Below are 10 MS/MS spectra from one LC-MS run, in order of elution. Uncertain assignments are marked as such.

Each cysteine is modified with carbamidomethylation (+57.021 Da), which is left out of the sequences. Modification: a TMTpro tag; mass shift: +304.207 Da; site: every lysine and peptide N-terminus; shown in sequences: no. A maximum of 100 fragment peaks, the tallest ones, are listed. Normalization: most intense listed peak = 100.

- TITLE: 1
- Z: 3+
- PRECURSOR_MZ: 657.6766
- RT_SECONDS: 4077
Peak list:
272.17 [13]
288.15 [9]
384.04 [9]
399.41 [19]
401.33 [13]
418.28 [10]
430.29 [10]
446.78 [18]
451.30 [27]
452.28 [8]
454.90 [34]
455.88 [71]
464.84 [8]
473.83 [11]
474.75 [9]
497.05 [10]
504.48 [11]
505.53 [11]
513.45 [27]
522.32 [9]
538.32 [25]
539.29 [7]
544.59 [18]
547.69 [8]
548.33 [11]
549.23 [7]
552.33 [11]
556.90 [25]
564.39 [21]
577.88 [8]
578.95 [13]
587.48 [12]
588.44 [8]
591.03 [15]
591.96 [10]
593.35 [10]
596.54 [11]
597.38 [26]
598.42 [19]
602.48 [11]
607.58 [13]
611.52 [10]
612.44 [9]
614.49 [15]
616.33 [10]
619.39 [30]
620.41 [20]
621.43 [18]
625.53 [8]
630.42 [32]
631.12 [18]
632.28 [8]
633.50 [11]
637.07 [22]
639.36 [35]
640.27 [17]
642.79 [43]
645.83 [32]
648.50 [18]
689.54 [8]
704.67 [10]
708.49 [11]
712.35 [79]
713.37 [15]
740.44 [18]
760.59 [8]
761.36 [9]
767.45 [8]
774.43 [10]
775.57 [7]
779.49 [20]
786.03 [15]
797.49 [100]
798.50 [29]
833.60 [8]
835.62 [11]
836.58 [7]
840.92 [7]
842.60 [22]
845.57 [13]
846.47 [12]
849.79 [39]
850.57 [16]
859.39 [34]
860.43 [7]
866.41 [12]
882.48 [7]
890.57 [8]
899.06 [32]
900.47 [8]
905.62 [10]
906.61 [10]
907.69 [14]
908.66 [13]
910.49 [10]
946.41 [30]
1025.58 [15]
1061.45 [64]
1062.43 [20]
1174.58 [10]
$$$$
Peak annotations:
288.15 → y2
401.33 → y3
538.32 → y4
639.36 → y5
740.44 → y6
797.49 → y7
399.41 → y7^2
910.49 → y8
455.88 → y8^2
1025.58 → y9
513.45 → y9^2
556.90 → y10^2
630.42 → y11^2
597.38 → b2
712.35 → b3
859.39 → b4
946.41 → b5
1061.45 → b6
1174.58 → b7
616.33 → b8^2
786.03 → b11^2
842.60 → b12^2
899.06 → b13^2
547.69 → y10-H2O^2
833.60 → b12-H2O^2
539.29 → y4 13C
640.27 → y5 13C
713.37 → b3 13C
798.50 → y7 13C
860.43 → b4 13C
1062.43 → b6 13C
Proposed peptide: YEDFSN(deam)LGTTHLLR [0.99]
Bonds covered: 12 of 13; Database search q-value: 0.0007; Precursor neutral mass: 1970.008 Da

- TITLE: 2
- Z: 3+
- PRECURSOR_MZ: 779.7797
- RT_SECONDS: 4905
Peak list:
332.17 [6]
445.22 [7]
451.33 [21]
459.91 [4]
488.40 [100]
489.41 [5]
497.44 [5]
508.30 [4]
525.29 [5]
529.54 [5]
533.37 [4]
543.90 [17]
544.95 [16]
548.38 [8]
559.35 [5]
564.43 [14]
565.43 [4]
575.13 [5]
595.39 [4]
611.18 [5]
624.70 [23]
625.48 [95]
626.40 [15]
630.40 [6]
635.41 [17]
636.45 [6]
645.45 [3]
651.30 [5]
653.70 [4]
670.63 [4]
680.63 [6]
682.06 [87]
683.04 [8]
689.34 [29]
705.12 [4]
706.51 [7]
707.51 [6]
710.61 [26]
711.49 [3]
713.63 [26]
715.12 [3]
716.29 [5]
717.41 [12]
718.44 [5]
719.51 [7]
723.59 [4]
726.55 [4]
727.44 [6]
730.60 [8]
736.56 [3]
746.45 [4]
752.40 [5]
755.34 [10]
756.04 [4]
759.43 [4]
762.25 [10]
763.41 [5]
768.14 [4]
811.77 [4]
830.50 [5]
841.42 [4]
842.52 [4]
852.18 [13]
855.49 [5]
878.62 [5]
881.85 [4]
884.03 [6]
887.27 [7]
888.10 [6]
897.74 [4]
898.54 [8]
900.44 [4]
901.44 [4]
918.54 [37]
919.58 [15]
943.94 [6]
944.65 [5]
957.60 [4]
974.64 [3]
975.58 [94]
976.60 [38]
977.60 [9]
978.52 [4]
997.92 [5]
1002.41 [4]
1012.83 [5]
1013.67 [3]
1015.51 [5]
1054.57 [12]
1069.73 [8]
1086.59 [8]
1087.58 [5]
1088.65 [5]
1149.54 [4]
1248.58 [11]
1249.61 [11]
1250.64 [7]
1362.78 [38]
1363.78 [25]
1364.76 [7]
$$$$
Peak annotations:
451.33 → y1
564.43 → y2
635.41 → y3
706.51 → y4
975.58 → y7
488.40 → y7^2
1088.65 → y8
710.61 → y11^2
918.54 → b5
1015.51 → b6
1086.59 → b7
543.90 → b7^2
625.48 → b8^2
1362.78 → b9
682.06 → b9^2
852.18 → b13^2
746.45 → y5-NH3
957.60 → y7-H2O
565.43 → y2 13C
636.45 → y3 13C
919.58 → b5 13C
976.60 → y7 13C
1087.58 → b7 13C
1363.78 → b9 13C
Proposed peptide: EIEEIPAYLPN(deam)GAALK [0.98]
Bonds covered: 9 of 15; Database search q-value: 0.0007; Precursor neutral mass: 2336.317 Da

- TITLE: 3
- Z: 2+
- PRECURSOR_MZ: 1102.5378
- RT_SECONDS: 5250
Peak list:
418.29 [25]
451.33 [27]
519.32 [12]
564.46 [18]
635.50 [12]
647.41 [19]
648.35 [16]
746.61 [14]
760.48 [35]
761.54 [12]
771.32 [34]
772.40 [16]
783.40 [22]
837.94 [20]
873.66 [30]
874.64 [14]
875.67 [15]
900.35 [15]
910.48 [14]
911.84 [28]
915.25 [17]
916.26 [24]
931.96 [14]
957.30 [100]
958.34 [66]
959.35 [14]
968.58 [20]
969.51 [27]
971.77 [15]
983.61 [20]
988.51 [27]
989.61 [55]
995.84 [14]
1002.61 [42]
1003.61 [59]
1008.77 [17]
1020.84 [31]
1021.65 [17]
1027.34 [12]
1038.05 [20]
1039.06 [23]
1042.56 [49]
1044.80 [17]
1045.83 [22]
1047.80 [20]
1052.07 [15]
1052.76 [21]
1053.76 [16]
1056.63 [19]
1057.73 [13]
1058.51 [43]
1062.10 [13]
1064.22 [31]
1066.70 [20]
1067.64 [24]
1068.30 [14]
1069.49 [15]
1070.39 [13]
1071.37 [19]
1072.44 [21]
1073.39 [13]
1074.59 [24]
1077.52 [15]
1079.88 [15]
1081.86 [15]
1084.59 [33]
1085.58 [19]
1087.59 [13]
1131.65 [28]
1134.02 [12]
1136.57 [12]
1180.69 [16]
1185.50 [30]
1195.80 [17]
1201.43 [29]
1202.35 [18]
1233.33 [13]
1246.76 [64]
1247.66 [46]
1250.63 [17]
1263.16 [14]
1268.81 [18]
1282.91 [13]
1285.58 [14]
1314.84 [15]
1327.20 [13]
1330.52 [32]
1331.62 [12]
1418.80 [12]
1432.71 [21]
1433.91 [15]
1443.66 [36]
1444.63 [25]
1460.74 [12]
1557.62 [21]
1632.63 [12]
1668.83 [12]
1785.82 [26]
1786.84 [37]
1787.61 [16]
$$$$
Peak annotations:
771.32 → y5
900.35 → y6
957.30 → y7
1072.44 → y8
1201.43 → y9
1330.52 → y10
1443.66 → y11
1785.82 → y14
418.29 → b1
519.32 → b2
647.41 → b3
760.48 → b4
873.66 → b5
1002.61 → b6
1131.65 → b7
1246.76 → b8
1432.71 → b10
761.54 → b4 13C
772.40 → y5 13C
874.64 → b5 13C
958.34 → y7 13C
1073.39 → y8 13C
1202.35 → y9 13C
1247.66 → b8 13C
1331.62 → y10 13C
1444.63 → y11 13C
Proposed peptide: ITQLLEEDGESYWCR as its M+1 isotope [0.99]
Bonds covered: 10 of 14; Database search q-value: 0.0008; Precursor neutral mass: 2203.061 Da (M+1 peak)

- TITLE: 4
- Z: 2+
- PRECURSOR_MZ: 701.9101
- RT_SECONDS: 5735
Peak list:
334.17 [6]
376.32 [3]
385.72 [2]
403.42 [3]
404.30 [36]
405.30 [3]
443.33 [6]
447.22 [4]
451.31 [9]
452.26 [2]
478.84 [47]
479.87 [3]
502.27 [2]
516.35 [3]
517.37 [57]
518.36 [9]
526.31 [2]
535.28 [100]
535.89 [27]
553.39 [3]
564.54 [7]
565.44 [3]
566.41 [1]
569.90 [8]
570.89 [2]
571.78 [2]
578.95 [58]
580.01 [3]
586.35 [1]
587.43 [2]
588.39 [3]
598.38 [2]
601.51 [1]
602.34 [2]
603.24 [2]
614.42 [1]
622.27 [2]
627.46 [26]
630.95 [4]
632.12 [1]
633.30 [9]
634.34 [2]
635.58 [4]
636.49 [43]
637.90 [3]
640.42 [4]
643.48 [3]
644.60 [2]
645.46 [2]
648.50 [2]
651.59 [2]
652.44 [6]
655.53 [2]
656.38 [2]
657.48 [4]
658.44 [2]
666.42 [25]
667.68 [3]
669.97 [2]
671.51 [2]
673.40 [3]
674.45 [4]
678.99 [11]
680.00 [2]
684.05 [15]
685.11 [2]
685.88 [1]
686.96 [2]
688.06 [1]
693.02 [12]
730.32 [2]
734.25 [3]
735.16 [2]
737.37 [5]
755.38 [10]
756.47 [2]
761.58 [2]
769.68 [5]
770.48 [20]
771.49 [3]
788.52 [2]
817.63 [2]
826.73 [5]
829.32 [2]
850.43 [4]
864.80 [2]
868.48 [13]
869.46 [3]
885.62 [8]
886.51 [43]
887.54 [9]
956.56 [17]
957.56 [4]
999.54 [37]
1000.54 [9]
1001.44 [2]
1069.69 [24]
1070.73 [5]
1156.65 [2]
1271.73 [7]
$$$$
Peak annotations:
334.17 → y3
447.22 → y4
633.30 → y6
886.51 → y9
999.54 → y10
404.30 → b1
517.37 → b2
770.48 → b5
885.62 → b6
956.56 → b7
1069.69 → b8
1156.65 → b9
1271.73 → b10
868.48 → y9-H2O
376.32 → a1
643.48 → a4
693.02 → prec-H2O^2
405.30 → b1 13C
634.34 → y6 13C
887.54 → y9 13C
957.56 → b7 13C
1000.54 → y10 13C
1070.73 → b8 13C
Proposed peptide: VLPGVDALSN(deam)I [0.99]
Bonds covered: 8 of 10; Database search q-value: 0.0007; Precursor neutral mass: 1401.806 Da

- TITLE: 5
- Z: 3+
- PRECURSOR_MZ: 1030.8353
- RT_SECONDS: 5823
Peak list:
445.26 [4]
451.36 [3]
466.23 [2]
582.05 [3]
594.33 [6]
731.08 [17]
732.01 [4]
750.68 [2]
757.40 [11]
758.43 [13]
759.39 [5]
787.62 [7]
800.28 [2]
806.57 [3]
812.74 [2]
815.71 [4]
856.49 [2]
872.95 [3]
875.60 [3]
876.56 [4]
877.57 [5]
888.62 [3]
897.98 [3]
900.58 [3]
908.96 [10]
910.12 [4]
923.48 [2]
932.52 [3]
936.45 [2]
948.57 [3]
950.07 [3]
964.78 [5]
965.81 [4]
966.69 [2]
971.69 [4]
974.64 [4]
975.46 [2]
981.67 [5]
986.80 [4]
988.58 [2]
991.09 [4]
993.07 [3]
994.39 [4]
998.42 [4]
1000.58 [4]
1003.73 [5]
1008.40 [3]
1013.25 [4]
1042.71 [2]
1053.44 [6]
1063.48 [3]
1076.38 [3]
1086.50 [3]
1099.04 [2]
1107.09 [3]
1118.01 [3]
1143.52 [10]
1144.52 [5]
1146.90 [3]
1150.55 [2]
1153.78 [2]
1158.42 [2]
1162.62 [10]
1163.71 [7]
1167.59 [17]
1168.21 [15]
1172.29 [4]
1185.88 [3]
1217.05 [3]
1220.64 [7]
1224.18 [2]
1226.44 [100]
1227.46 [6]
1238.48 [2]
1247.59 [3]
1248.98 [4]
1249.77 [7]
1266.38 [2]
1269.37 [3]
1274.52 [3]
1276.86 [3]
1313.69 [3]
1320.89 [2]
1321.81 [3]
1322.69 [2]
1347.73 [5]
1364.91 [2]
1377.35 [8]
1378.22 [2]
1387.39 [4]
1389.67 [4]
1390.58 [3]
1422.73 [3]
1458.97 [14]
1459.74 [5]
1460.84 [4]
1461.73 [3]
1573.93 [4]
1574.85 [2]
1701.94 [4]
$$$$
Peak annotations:
466.23 → y3
594.33 → y4
757.40 → y5
856.49 → y6
1086.50 → y8
1143.52 → y9
1274.52 → y10
1389.67 → y11
936.45 → y15^2
1063.48 → b7
1162.62 → b8
1347.73 → b10
731.08 → b11^2
1573.93 → b12
1701.94 → b13
908.96 → b14^2
1167.59 → b19^2
1458.97 → b23^2
1144.52 → y9 13C
1163.71 → b8 13C
1390.58 → y11 13C
1574.85 → b12 13C
Proposed peptide: P(ox)GVMTQEVGQLLQDMGDDVYQQYR [0.55]; alternatively PGVM(ox)TQEVGQLLQDMGDDVYQQYR [0.35]
Precursor neutral mass: 3089.484 Da

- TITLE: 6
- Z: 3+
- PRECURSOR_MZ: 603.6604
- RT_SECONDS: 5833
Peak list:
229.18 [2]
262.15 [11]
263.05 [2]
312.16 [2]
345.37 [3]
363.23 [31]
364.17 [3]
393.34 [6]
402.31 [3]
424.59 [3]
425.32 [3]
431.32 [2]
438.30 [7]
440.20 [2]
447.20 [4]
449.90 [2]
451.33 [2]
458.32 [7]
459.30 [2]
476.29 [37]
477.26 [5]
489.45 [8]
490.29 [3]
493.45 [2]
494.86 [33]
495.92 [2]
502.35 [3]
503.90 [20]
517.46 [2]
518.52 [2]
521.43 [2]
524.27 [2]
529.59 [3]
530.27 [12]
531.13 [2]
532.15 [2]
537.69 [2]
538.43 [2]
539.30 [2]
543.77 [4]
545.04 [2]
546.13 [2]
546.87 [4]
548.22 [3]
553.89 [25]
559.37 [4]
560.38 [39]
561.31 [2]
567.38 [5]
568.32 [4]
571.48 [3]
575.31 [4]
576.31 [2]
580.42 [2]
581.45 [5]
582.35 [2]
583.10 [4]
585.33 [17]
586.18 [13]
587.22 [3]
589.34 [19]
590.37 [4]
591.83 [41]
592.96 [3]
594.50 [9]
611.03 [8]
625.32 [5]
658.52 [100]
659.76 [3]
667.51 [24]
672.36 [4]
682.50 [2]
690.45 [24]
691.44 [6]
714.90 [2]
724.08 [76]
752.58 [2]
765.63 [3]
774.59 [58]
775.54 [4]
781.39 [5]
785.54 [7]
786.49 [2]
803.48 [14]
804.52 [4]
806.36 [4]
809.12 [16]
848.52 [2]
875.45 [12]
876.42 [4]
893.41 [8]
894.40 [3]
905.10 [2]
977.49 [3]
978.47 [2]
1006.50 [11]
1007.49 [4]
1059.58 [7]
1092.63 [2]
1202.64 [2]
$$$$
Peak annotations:
262.15 → y2
363.23 → y3
476.29 → y4
690.45 → y6
803.48 → y7
402.31 → y7^2
559.37 → y10^2
447.20 → b2
1006.50 → b8
503.90 → b8^2
560.38 → b9^2
667.51 → b11^2
724.08 → b12^2
774.59 → b13^2
458.32 → y4-H2O
672.36 → y6-H2O
494.86 → b8-H2O^2
658.52 → b11-H2O^2
809.12 → b14-H2O^2
364.17 → y3 13C
477.26 → y4 13C
691.44 → y6 13C
804.52 → y7 13C
1007.49 → b8 13C
Proposed peptide: AASSAGEQLVDLTSR [0.99]
Bonds covered: 7 of 14; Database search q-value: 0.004; Precursor neutral mass: 1807.959 Da

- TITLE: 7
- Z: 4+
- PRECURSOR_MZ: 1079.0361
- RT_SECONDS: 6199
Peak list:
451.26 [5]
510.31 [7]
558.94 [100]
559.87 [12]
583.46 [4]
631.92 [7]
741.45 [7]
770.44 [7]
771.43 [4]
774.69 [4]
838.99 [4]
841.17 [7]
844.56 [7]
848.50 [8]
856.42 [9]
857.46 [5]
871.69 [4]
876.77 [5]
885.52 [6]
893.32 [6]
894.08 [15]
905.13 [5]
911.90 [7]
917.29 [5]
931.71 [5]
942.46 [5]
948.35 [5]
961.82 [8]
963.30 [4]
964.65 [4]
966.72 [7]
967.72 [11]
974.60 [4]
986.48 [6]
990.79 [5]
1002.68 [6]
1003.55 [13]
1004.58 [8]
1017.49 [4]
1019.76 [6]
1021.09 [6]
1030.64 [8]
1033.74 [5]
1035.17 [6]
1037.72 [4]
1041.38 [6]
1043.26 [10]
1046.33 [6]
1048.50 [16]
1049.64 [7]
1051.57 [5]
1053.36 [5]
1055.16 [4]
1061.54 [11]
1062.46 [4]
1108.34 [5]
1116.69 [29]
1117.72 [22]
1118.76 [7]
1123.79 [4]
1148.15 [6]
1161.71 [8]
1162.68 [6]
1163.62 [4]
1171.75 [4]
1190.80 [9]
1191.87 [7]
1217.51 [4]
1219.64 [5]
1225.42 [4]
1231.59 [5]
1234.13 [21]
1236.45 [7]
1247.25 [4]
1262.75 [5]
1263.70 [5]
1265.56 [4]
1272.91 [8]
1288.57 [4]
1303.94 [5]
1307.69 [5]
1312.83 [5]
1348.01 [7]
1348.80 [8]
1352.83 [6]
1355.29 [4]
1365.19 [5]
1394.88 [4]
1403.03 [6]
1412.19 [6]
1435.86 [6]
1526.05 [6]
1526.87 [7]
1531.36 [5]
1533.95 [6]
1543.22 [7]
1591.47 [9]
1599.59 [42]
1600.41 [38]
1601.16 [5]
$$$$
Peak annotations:
451.26 → y1
1116.69 → y8
558.94 → y8^2
1048.50 → b7
1161.71 → b8
1262.75 → b9
1599.59 → b27^2
1030.64 → b7-H2O
1049.64 → b7 13C
1117.72 → y8 13C
1162.68 → b8 13C
Proposed peptide: DDSIITVLTGN(deam)GDYYSSGNDLTNFTDIPPGGVEEK [0.40]; alternatively DDSIITVLTGNGDYYSSGN(deam)DLTNFTDIPPGGVEEK [0.15]; alternatively DDSIITVLTGNGDYYSSGNDLTN(deam)FTDIPPGGVEEK [0.15]
Precursor neutral mass: 4312.115 Da

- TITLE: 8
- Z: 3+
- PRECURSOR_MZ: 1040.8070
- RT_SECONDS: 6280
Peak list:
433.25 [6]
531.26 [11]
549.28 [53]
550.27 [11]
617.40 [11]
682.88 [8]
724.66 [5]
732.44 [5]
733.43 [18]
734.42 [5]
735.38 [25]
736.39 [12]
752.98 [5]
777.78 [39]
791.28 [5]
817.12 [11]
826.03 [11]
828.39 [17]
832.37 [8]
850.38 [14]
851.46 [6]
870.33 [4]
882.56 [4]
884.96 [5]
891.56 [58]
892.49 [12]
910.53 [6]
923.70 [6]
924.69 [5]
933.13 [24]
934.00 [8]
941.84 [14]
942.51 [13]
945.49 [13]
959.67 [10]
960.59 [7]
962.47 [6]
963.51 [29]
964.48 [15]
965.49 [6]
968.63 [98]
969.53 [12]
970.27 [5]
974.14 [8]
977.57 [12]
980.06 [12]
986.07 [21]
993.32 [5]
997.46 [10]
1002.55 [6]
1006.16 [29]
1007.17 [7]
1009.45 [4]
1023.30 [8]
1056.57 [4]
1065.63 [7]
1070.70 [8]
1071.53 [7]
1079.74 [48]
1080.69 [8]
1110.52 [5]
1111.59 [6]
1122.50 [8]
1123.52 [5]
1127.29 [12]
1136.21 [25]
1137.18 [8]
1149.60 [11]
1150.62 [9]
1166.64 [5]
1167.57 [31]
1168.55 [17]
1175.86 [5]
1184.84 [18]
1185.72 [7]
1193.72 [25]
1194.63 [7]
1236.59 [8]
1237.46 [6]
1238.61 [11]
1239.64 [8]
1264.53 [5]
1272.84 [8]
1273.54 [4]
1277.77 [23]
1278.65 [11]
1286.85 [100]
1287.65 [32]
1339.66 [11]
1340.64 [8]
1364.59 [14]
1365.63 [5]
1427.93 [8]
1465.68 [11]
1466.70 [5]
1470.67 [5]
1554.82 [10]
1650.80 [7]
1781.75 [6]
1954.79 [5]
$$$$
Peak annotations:
549.28 → y5
735.38 → y6
850.38 → y7
963.51 → y8
1110.52 → y9
1167.57 → y10
1238.61 → y11
1339.66 → y12
1470.67 → y13
433.25 → b1
617.40 → b3
732.44 → b4
962.47 → b6
1122.50 → b7
1236.59 → b8
1364.59 → b9
1465.68 → b10
733.43 → b10^2
1650.80 → b12
826.03 → b12^2
1781.75 → b13
891.56 → b13^2
941.84 → b14^2
977.57 → b15^2
1006.16 → b16^2
1079.74 → b17^2
1136.21 → b18^2
1193.72 → b19^2
1286.85 → b20^2
1427.93 → b23^2
531.26 → y5-H2O
832.37 → y7-H2O
1149.60 → y10-H2O
817.12 → b12-H2O^2
882.56 → b13-H2O^2
933.13 → b14-H2O^2
968.63 → b15-H2O^2
1127.29 → b18-H2O^2
1184.84 → b19-H2O^2
1277.77 → b20-H2O^2
945.49 → b6-NH3 or y8-H2O
550.27 → y5 13C
736.39 → y6 13C
851.46 → y7 13C
964.48 → y8 13C
1123.52 → b7 13C
1150.62 → y10-H2O 13C
1168.55 → y10 13C
1237.46 → b8 13C
1239.64 → y11 13C
1340.64 → y12 13C
1365.63 → b9 13C
1466.70 → b10 13C
Proposed peptide: QAIDDDCNQTGQMTAGFLDWPQGTF [0.99]
Bonds covered: 18 of 24; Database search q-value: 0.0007; Precursor neutral mass: 3119.399 Da

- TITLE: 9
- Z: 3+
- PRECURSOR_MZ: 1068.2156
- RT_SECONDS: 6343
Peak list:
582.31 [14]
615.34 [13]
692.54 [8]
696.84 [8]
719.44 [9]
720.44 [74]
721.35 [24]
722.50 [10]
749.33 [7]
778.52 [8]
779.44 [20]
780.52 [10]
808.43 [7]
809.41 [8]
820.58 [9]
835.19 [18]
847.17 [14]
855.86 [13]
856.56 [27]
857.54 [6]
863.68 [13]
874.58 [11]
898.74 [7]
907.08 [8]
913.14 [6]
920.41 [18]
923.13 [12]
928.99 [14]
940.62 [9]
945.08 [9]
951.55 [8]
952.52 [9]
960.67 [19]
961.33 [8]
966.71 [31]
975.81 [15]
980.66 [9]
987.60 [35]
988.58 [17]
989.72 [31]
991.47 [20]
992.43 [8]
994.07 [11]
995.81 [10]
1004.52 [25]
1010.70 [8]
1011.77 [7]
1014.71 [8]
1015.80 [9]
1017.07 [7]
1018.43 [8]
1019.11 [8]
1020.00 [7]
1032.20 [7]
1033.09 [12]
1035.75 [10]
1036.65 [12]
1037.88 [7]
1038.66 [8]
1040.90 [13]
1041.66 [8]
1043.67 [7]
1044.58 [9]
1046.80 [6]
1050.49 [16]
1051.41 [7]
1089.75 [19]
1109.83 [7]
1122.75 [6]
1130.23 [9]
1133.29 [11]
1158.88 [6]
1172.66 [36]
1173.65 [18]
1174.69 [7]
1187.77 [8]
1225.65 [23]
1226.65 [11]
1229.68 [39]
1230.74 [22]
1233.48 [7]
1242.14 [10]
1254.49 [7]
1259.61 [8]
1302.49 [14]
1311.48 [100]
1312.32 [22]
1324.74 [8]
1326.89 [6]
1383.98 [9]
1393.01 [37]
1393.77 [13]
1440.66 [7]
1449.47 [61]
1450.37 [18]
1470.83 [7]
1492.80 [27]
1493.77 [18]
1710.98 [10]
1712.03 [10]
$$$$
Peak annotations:
582.31 → y5
809.41 → y7
1225.65 → y11
1324.74 → y12
1492.80 → y14
720.44 → b5
874.58 → b7
987.60 → b8
1044.58 → b9
1172.66 → b10
1229.68 → b11
1326.89 → b12
820.58 → b15^2
1710.98 → b16
989.72 → b19^2
1133.29 → b22^2
1311.48 → b25^2
1393.01 → b26^2
1449.47 → b27^2
847.17 → b16-H2O^2
980.66 → b19-H2O^2
721.35 → b5 13C
988.58 → b8 13C
1173.65 → b10 13C
1226.65 → y11 13C
1230.74 → b11 13C
1493.77 → y14 13C
1712.03 → b16 13C
Proposed peptide: LGGGMPGLGQGPPTDAPAVDTAEQVYISSL [0.90]
Bonds covered: 16 of 29; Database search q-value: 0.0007; Precursor neutral mass: 3201.625 Da

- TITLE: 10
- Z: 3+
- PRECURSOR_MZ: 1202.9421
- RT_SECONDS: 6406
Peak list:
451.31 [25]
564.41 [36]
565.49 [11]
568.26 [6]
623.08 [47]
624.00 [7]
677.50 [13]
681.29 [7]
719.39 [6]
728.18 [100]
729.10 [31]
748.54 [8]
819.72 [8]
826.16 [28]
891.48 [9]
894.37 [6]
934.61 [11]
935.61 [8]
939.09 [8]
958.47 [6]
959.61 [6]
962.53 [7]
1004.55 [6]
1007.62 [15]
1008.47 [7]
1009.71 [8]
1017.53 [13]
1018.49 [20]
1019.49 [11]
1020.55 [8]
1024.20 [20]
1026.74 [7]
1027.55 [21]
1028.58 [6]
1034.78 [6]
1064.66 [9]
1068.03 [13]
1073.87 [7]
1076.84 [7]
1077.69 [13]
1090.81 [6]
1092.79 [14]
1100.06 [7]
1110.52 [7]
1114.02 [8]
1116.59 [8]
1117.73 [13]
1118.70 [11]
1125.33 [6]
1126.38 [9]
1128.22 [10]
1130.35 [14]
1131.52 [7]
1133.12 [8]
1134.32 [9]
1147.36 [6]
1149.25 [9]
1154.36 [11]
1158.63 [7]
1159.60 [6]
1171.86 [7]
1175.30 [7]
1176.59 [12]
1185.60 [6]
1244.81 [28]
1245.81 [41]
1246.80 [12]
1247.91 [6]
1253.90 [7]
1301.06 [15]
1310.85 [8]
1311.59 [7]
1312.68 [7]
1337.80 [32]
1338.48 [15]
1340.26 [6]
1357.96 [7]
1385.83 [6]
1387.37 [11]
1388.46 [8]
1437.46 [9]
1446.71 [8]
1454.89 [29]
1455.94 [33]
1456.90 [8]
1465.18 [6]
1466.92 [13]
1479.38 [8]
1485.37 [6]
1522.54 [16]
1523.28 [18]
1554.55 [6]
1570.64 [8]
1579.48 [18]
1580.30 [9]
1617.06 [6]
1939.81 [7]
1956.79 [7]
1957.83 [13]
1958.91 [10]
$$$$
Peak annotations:
451.31 → y1
564.41 → y2
677.50 → y3
748.54 → y4
934.61 → y6
1244.81 → y9
623.08 → y9^2
1357.96 → y10
1454.89 → y11
728.18 → y11^2
826.16 → y13^2
1149.25 → y19^2
1301.06 → y22^2
1479.38 → y25^2
894.37 → b5
1007.62 → b6
1064.66 → b7
1956.79 → b15
1522.54 → b26^2
1068.03 → b17-H2O^2
1116.59 → b18-H2O^2
1027.55 → b16^2 or y17^2
565.49 → y2 13C
935.61 → y6 13C
1008.47 → b6 13C
Proposed peptide: TMLEDLGMDDEGDDDPVPLPNVN(deam)AAILK [0.80]; alternatively TMLEDLGMDDEGDDDPVPLPN(deam)VNAAILK [0.15]
Precursor neutral mass: 3605.804 Da

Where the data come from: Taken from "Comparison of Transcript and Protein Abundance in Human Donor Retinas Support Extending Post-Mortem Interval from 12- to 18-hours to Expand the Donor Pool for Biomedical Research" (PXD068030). Derived from Homo sapiens. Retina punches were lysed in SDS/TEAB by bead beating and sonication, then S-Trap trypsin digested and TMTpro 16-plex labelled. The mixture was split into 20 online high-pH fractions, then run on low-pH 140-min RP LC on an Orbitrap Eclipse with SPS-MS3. Experimental condition: material: retina (macular punch inferior to fovea); mixed in multiplex: post-mortem interval 12 h and 18 h, 7 donors; fraction: high pH fraction 23% acetonitrile. Protein cleavage by trypsin. The measurements used Orbitrap Eclipse as the mass spectrometer and CID for fragmentation. Fragments were measured at unit resolution, so match them within 0.5 m/z.